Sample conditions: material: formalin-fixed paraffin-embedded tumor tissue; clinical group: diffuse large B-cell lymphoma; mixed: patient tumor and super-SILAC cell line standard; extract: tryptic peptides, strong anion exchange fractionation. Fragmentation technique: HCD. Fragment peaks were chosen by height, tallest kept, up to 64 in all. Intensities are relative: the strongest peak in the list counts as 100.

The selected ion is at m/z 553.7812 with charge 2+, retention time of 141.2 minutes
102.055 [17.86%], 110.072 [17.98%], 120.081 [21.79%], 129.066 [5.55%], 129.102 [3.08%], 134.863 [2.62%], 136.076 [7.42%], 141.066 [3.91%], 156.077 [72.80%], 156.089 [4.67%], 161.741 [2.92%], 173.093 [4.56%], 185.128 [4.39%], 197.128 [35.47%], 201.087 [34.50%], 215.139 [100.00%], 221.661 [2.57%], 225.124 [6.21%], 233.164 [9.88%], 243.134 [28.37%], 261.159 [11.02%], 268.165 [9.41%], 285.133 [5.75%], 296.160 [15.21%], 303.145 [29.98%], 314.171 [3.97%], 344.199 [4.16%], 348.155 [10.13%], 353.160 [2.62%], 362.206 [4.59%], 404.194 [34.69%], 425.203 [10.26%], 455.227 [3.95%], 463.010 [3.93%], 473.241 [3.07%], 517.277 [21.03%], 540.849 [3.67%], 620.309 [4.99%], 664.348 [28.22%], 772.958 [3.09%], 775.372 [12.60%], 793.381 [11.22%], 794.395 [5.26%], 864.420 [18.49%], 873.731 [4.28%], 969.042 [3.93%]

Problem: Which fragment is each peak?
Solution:
156.08 → y(1) +H
303.15 → y(2) +F
404.19 → y(3) +T
517.28 → y(4) +L
664.35 → y(5) +F
793.38 → y(6) +E
864.42 → y(7) +A
243.13 → b(2) +EL
314.17 → b(3) +A
285.13 → y(2)-H2O
775.37 → y(6)-H2O
225.12 → b(2)-H2O
296.16 → b(3)-H2O
425.20 → b(4)-H2O
102.06 → a(1)
215.14 → a(2)
173.09 → int. AE-CO
185.13 → int. LA
201.09 → int. AE
233.16 → int. FL-CO
261.16 → int. FL
344.20 → int. FLT-H2O
348.16 → int. AEF
362.21 → int. FLT
110.07 → H immonium
120.08 → F immonium

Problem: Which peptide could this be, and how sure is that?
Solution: ELAEFLTFH
Confidence in the match: 0.99
Close rivals: none